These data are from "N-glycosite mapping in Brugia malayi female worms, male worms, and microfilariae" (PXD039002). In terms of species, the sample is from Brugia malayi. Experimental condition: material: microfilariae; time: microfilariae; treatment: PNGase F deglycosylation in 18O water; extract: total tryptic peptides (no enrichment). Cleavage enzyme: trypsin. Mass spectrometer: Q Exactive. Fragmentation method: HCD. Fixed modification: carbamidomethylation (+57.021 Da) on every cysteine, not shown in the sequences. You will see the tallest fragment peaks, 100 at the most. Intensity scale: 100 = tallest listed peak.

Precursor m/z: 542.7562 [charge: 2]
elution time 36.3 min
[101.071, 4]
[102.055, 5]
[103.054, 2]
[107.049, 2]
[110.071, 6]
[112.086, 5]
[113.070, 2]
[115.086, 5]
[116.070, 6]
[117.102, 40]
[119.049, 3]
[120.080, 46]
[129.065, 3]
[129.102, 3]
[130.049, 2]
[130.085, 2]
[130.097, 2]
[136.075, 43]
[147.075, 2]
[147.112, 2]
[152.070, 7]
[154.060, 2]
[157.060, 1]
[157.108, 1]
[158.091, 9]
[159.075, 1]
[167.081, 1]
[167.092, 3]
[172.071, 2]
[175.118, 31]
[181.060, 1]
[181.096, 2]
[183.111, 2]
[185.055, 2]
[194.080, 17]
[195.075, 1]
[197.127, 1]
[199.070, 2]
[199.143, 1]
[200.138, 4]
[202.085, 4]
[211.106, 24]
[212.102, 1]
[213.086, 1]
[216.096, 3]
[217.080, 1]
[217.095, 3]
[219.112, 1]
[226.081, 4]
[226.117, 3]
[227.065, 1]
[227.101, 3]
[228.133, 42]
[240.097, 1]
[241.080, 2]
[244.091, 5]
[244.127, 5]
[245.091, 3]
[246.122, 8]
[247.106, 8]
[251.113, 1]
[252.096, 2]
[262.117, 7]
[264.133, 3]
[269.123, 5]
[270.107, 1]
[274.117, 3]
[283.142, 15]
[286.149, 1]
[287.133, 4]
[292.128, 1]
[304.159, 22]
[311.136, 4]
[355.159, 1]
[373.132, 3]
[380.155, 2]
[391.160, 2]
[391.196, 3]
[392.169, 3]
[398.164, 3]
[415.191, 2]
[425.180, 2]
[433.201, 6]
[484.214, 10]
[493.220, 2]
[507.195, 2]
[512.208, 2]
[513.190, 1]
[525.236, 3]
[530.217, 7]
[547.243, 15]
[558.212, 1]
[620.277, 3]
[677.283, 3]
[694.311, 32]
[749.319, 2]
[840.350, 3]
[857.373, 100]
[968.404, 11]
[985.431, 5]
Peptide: VQYFNEER (99%)
Error: -0.6 ppm; Cleavages seen: 7 of 7; Protein match: BMA-HSP-110 (bma-hsp-110, A0A0K0IYH1); Species: Brugia malayi; Observed mass: 1083.498 Da; Residues whose order the peaks leave open: none
Annotation: 101.07 -> Q immonium | 102.06 -> E immonium | 112.09 -> R-NH3 immonium | 120.08 -> F immonium | 136.08 -> Y immonium | 157.11 -> y1-H2O | 158.09 -> y1-NH3 | 175.12 -> y1 | 200.14 -> a2 | 211.11 -> b2-NH3 | 216.10 -> internal NE-CO | 226.08 -> internal NE-H2O | 228.13 -> b2 | 244.09 -> internal NE | 262.12 -> internal FN | 264.13 -> internal QY-CO | 283.14 -> internal YF-CO | 286.15 -> y2-H2O | 287.13 -> y2-NH3 | 292.13 -> internal QY | 304.16 -> y2 | 311.14 -> internal YF | 373.13 -> internal NEE | 391.16 -> internal FNE | 391.20 -> b3 | 415.19 -> y3-H2O | 425.18 -> internal YFN | 433.20 -> y3 | 484.21 -> y7-H2O++ | 493.22 -> y7++ | 530.22 -> y4-NH3 | 547.24 -> y4 | 677.28 -> y5-NH3 | 694.31 -> y5 | 840.35 -> y6-NH3 | 857.37 -> y6 | 968.40 -> y7-NH3 | 985.43 -> y7
Probably mixed in: DGYELDGCR, 2+, precursor 542.72. Ions: 392.17 -> y3 | 507.20 -> y4 | 620.28 -> y5 | 749.32 -> y6